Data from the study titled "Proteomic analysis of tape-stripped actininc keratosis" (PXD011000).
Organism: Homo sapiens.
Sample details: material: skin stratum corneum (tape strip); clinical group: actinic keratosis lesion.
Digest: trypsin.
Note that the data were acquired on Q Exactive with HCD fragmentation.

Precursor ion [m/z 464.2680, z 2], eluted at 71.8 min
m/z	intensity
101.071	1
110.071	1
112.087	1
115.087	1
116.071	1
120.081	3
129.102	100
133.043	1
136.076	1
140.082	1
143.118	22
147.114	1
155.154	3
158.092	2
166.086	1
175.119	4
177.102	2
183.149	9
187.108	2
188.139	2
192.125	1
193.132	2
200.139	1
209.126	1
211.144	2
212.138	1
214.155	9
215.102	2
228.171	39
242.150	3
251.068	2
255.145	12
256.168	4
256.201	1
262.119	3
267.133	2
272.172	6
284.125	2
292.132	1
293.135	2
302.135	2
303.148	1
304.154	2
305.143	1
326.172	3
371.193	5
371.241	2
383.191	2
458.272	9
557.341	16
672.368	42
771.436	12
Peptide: (cam)-VVDVSVPR
Posterior probability: 0.90
PTMs: carbamidomethylation on the N-terminus
Monoisotopic mass: 926.5185 Da
Cleavages seen: 7 of 7
From protein: Serpin A12 (SERPINA12, Q8IW75)
Position in protein: 303-310
Species: Homo sapiens
Neutral mass: 926.521 Da
Labelled peaks: 112.087 -> immonium R-NH3; 129.102 -> a1; 158.092 -> y1-NH3; 175.119 -> y1; 187.108 -> VS internal; 215.102 -> VD internal; 228.171 -> a2; 255.145 -> y2-NH3; 256.168 -> b2; 272.172 -> y2; 284.125 -> DVS-H2O internal; 302.135 -> DVS internal; 371.193 -> b3; 371.241 -> y3; 458.272 -> y4; 557.341 -> y5; 672.368 -> y6; 771.436 -> y7